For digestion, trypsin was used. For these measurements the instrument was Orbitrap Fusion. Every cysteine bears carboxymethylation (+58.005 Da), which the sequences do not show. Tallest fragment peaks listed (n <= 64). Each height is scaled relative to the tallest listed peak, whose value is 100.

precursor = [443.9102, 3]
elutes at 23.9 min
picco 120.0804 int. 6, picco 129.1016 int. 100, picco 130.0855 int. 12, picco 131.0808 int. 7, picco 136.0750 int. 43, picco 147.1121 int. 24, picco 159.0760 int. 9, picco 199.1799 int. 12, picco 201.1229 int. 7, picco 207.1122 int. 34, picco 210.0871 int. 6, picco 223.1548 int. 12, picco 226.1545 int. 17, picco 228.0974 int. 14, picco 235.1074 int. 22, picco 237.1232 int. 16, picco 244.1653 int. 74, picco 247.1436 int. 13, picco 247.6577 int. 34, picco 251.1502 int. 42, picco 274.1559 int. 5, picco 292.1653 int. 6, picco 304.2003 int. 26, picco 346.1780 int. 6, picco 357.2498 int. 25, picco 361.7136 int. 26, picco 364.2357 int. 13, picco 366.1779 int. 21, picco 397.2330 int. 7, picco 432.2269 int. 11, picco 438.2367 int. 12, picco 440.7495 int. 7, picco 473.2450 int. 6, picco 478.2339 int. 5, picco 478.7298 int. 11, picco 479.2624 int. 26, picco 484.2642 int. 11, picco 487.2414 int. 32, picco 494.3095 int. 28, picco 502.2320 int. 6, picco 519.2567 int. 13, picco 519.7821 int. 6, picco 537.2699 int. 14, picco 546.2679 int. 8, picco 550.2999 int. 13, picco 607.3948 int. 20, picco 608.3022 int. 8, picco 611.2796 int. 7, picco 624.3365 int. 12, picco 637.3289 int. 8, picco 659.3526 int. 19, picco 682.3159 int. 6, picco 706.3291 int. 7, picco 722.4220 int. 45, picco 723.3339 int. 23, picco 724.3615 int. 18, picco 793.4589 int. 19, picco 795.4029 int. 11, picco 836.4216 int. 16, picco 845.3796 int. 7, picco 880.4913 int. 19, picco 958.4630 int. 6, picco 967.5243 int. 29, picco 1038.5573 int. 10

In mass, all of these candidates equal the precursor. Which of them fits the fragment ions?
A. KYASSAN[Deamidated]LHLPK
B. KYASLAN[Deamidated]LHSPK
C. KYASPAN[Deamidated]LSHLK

Answer: A

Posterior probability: 99%
Peaks accounted for:
y1-H2O: 129.1016
y2: 244.1653
y6: 722.4220
imm. Y: 136.0750
LH internal: 251.1502
YA-CO internal: 207.1122
y4²⁺: 247.6577
b9²⁺: 487.2414
y9: 967.5243
y4: 494.3095
y6²⁺: 361.7136
y5²⁺: 304.2003
N[Deamidated]LHL internal: 479.2624
y3: 357.2498
y1: 147.1121
b7: 723.3339
YA internal: 235.1074
N[Deamidated]LH internal: 366.1779
y5: 607.3948
y7: 793.4589
y8: 880.4913
y2-H2O: 226.1545
b8: 836.4216
b5: 537.2699
b5-H2O: 519.2567
LHL internal: 364.2357
LH-CO internal: 223.1548
precursor-NH3³⁺: 438.2367
y1-NH3: 130.0855
y9²⁺: 484.2642
b9-NH3²⁺: 478.7298
b4-H2O: 432.2269
y10: 1038.5573
AS internal: 159.0760
b6: 608.3022
AS-CO internal: 131.0808
y7²⁺: 397.2330
y8²⁺: 440.7495
b2: 292.1653
b3-NH3: 346.1780
y10²⁺: 519.7821
b2-H2O: 274.1559
b9-H2O²⁺: 478.2339